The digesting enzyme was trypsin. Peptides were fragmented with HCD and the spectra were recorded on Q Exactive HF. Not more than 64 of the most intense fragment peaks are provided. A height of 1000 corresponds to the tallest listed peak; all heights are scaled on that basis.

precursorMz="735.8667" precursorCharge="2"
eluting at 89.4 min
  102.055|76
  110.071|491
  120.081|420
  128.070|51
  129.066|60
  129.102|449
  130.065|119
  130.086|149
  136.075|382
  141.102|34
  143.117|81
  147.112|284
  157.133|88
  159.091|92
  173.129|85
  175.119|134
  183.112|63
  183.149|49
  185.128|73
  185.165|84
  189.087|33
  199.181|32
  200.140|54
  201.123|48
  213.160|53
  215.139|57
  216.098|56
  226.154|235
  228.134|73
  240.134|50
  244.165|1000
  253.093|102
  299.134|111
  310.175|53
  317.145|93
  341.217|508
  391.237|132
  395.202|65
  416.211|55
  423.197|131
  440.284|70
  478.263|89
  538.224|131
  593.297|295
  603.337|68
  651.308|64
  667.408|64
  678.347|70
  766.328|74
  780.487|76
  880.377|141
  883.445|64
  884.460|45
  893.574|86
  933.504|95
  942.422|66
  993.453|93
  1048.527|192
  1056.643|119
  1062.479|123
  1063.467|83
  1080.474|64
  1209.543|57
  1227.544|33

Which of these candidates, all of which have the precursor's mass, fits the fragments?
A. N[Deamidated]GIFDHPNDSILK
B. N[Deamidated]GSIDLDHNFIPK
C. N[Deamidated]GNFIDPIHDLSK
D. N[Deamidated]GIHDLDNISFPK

Choose D, N[Deamidated]GIHDLDNISFPK. Compare the matched b and y ions: 3 for A, 4 for B, 2 for C and 15 for D.

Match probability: 0.99
Explained peaks:
y_1 +K 147.112
y_2 +P 244.165
y_3 +F 391.237
y_4 +S 478.263
y_8 933.504
y_9 +D 1048.527
y_10++ +H 593.297
y_12++ +GI 678.347
b_4 423.197
b_5 +D 538.224
b_6 +L 651.308
b_7 +D 766.328
b_8 +N 880.377
b_9 +I 993.453
b_11 +SF 1227.544
y_1-H2O 129.102
y_1-NH3 130.086
y_2-H2O 226.154
b_10-H2O 1062.479
b_10-NH3 1063.467
b_11-H2O 1209.543
a_4 395.202
internal IS-CO 173.129
internal IS-H2O 183.112
internal NI-CO 200.140
internal IS 201.123
internal NI 228.134
internal HD 253.093
H immonium 110.071
F immonium 120.081